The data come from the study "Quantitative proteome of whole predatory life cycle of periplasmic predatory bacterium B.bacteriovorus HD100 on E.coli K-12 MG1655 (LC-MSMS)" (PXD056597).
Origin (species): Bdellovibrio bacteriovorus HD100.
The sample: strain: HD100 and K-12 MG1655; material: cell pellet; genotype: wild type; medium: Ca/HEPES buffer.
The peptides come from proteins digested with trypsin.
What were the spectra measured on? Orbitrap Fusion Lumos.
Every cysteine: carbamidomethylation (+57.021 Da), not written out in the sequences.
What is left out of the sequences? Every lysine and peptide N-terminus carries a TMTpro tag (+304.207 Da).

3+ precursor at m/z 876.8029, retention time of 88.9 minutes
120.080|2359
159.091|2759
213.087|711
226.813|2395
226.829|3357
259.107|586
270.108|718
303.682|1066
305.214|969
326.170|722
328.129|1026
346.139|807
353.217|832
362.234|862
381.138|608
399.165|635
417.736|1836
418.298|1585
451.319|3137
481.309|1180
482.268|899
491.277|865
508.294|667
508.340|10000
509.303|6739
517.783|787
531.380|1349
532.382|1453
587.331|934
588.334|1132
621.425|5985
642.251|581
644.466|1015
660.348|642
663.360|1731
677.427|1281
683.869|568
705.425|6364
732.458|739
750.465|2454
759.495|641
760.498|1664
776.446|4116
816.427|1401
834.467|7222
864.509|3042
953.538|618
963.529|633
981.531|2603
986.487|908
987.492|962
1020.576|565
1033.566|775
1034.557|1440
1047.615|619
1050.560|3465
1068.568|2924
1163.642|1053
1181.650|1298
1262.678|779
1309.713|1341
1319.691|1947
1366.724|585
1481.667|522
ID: GFPVEFSIQGPDWNELGK
Probability correct: 0.99
Intensity explained: 67%; Protein match: Acriflavin resistance protein (acrF, Q6MPG6); Location: 673-690
Annotated peaks: 120.080: immonium F, 159.091: immonium W, 213.087: internal PD, 270.108: internal GPD, 305.214: whole tag, 326.170: internal PVE, 362.234: b1, 399.165: internal PDW, 451.319: y1, 481.309: a2, 508.340: y2, 509.303: b2, 621.425: y3, 642.251: internal PDWNE, 660.348: y9 2+, 677.427: a4, 705.425: b4, 732.458: y4-H2O, 750.465: y4, 834.467: b5, 864.509: y5, 953.538: a6, 963.529: b6-H2O, 981.531: b6, 1033.566: y6-NH3, 1050.560: b7-H2O, 1068.568: b7, 1163.642: b8-H2O, 1181.650: b8, 1262.678: y8, 1309.713: b9, 1319.691: y9, 1366.724: b10
Probable co-eluting peptide: ADTALWALYDSQGNPMPLMAR/3 at m/z 875.77, with 491.277: b2, 587.331: y5, 663.360: b4, 776.446: b5, 986.487: y9